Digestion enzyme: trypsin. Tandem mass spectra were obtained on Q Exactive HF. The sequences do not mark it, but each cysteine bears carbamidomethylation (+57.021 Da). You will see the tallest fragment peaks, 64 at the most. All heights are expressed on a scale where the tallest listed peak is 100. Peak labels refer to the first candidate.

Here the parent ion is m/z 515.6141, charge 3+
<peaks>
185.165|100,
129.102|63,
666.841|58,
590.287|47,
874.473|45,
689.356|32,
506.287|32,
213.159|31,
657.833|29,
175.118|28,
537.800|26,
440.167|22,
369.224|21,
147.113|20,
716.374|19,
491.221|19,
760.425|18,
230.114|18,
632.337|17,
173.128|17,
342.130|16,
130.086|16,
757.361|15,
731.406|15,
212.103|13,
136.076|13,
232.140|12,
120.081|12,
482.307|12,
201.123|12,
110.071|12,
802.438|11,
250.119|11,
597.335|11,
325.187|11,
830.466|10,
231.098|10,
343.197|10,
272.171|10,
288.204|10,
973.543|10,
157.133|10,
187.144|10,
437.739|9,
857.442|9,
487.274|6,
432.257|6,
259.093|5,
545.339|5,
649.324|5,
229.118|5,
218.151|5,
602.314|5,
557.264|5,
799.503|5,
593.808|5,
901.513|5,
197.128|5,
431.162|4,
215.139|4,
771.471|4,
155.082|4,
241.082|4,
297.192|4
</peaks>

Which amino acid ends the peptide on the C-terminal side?
Lysine [K].

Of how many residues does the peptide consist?
It has 13 residues.

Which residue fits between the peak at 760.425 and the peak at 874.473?
That is a gap of 114.048, so it matches asparagine (N) (residue mass 114.043).

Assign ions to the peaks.
147.113 [y1], 432.257 [y3], 545.339 [y4], 760.425 [y6], 874.473 [y7], 437.739 [y7++], 973.543 [y8], 487.274 [y8++], 537.800 [y9++], 602.314 [y10++], 666.841 [y11++], 716.374 [y12++], 213.159 [b2], 129.102 [y1-H2O], 130.086 [y1-NH3], 857.442 [y7-NH3], 593.808 [y10-NH3++], 657.833 [y11-H2O++], 185.165 [a2], 173.128 [int. TV-CO], 201.123 [int. TV], 229.118 [int. VE], 231.098 [int. ET], 241.082 [int. EE-H2O], 259.093 [int. EE]

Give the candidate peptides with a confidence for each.
LVEETVNSQLREK [0.99]
Further peaks fit a co-eluting peptide: GATLVVSGDGR (2+, m/z 516.28): 175.118 [y1], 230.114 [b3], 232.140 [y2], 343.197 [b4], 491.221 [y5], 590.287 [y6], 689.356 [y7], 802.438 [y8]